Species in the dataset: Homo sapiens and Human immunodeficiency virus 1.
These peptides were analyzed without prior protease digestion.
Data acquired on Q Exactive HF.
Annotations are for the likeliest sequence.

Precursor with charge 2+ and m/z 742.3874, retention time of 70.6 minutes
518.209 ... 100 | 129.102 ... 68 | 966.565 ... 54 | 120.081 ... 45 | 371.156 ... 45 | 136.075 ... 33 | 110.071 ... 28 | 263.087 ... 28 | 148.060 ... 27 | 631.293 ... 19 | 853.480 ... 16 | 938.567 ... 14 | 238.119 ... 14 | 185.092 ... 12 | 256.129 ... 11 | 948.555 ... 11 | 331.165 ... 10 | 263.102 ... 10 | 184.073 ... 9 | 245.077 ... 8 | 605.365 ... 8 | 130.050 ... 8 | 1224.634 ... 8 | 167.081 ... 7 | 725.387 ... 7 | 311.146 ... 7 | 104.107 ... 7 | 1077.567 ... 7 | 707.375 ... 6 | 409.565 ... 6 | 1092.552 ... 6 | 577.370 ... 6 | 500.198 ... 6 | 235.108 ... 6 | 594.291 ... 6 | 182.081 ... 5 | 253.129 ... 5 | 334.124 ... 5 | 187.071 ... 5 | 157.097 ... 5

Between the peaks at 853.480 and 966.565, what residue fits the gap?
Gap 113.085: leucine or isoleucine (L/I), residue mass 113.084.

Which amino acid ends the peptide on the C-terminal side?
Glutamate, i.e. E.

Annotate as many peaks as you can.
148.060 (y1); 263.087 (y2); 334.124 (y3); 518.209 (y5); 631.293 (y6); 605.365 (b5); 853.480 (b7); 966.565 (b8); 130.050 (y1-H2O); 245.077 (y2-H2O); 500.198 (y5-H2O); 948.555 (b8-H2O); 577.370 (a5); 938.567 (a8); 157.097 (internal PS-CO); 167.081 (internal PS-H2O); 185.092 (internal PS); 187.071 (internal AD); 238.119 (internal PSA-H2O); 256.129 (internal PSA); 371.156 (internal PSAD); 120.081 (imm F); 136.075 (imm Y)

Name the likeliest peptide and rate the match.
KISYLTFLPSADE (secure, 99%)

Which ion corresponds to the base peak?
m/z 518.209, ion y5, the last 5 residues (PSADE), charge 1+.